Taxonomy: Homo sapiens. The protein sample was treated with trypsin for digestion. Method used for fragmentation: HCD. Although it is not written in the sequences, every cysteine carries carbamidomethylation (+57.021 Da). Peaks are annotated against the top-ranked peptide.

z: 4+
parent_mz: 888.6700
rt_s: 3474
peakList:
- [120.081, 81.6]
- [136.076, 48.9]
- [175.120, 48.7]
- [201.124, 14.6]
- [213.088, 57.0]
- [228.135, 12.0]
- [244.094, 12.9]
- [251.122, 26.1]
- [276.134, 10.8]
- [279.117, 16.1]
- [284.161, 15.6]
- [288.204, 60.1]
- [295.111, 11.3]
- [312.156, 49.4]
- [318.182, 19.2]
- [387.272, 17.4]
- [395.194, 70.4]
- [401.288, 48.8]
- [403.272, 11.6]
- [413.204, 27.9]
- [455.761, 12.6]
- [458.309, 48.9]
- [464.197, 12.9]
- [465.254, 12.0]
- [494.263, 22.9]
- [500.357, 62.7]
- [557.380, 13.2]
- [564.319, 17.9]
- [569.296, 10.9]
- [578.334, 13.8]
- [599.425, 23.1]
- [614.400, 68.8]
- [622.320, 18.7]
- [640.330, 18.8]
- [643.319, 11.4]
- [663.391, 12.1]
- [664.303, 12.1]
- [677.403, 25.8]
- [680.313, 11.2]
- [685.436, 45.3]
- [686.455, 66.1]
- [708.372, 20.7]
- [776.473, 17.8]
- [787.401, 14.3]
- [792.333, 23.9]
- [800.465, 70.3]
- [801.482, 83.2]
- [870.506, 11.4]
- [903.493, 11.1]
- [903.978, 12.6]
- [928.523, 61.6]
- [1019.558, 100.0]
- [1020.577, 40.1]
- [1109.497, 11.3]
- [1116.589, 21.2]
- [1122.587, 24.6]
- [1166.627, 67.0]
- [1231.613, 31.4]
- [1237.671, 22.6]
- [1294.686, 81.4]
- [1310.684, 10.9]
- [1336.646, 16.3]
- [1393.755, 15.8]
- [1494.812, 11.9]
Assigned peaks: 175.120 (y(1)); 288.204 (y(2)); 401.288 (y(3)); 500.357 (y(4)); 599.425 (y(5)); 686.455 (y(6)); 801.482 (y(7)); 1019.558 (y(9)); 1166.627 (y(10)); 1237.671 (y(11)); 1294.686 (y(12)); 1393.755 (y(13)); 1494.812 (y(14)); 279.117 (b(2)); 464.197 (b(4)); 870.506 (y(8)-H2O); 251.122 (a(2)); 201.124 (int. SI); 213.088 (int. PD); 228.135 (int. GGI); 276.134 (int. GAF); 312.156 (int. PDV); 413.204 (int. PDVT); 569.296 (int. PDVTVG); 120.081 (Imm-F); 136.076 (Imm-Y)
Plausible peptides: {"MFGQSISGGIDM(ox)DGNGYPDVTVGAFMSDSVVLLR": 0.50, "M(ox)FGQSISGGIDMDGNGYPDVTVGAFMSDSVVLLR": 0.45}
Source protein: Integrin alpha-9 (ITGA9, Q13797); Position in protein: 425-458; Taxon: Homo sapiens
Looks chimeric with: IGFIFVVNDSEDVDGMQDAGVAVLR, charge 3, m/z 889.45; its peaks: 318.182 (b(3)); 387.272 (y(3)); 458.309 (y(4)); 557.380 (y(5)); 578.334 (b(5)); 614.400 (y(6)); 677.403 (b(6)); 685.436 (y(7)); 776.473 (b(7)); 800.465 (y(8)); 928.523 (y(9)); 1116.589 (y(11)); 1231.613 (y(12)); 1336.646 (b(12))